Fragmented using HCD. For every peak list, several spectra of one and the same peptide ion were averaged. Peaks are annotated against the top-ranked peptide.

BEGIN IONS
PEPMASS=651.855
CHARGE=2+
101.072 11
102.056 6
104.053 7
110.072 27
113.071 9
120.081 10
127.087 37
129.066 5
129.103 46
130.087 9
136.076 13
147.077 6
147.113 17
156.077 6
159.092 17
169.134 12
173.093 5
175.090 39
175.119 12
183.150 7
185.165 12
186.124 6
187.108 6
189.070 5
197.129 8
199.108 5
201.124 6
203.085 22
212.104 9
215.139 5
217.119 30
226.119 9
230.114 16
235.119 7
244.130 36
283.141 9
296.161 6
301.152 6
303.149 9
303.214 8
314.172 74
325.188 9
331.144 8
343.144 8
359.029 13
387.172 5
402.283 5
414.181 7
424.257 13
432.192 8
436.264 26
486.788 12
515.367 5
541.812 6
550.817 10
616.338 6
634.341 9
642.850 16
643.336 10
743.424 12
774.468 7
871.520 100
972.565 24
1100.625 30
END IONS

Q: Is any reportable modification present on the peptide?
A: No.

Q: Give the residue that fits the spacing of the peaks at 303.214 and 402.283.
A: A gap of 99.069 fits valine (V), residue mass 99.068.

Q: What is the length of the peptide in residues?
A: Its length is 12 residues.

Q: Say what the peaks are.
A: 147.113 [y1+ +K] | 303.214 [y2+ +R] | 402.283 [y3+ +V] | 515.367 [y4+ +I] | 774.468 [y6+ +MQ] | 871.520 [y7+ +P] | 436.264 [y7++] | 972.565 [y8+ +T] | 486.788 [y8++] | 1100.625 [y10+ +GA] | 550.817 [y10++] | 616.338 [y11++ +M] | 203.085 [b2+ +AM] | 331.144 [b4+ +GA] | 432.192 [b5+ +T] | 129.103 [y1-H2O+] | 130.087 [y1-NH3+] | 541.812 [y10-H2O++] | 414.181 [b5-H2O+] | 175.090 [a2+] | 303.149 [a4+] | 642.850 [precursor-H2O++] | 129.066 [internal-GA] | 173.093 [internal-AT] | 189.070 [internal-MG] | 199.108 [internal-TP] | 212.104 [internal-GAT-H2O] | 230.114 [internal-GAT] | 101.072 [imm. Q] | 104.053 [imm. M]

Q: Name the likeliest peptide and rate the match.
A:
1) AMGATPMQIVRK (0.99)

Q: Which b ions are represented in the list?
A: b2, b4 and b5.